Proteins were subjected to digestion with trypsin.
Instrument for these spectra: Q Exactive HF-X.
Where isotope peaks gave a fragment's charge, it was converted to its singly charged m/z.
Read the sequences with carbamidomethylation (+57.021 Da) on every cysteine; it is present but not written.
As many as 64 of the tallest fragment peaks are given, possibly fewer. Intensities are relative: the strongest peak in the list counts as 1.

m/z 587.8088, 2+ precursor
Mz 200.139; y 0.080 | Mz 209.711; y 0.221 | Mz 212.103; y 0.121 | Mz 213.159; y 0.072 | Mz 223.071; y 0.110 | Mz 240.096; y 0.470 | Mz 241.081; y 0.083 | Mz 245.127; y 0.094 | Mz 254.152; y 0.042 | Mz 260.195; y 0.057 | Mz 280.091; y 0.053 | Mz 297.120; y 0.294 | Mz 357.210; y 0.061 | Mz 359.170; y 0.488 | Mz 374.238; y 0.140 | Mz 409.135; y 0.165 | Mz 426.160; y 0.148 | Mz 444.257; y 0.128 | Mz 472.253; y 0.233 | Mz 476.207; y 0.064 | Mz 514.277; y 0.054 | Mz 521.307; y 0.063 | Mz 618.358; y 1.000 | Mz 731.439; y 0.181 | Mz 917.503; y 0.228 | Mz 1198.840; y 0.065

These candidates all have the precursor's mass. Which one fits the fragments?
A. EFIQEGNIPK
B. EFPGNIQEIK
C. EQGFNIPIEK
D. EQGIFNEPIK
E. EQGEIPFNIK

The answer is EQGEIPFNIK, option E. b and y ions matched: 0 for A, 1 for B, 2 for C, 2 for D and 6 for E.

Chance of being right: 99%
Assignments: 240.096 b2-18 | 241.081 b2-17 | 245.127 internal PF | 260.195 y2 | 297.120 b3-18 | 357.210 y3-17 | 359.170 internal PFN | 374.238 y3 | 426.160 b4-18 | 472.253 internal IPFN | 514.277 y9-18(2+) | 521.307 y4 | 618.358 y5 | 731.439 y6 | 917.503 y8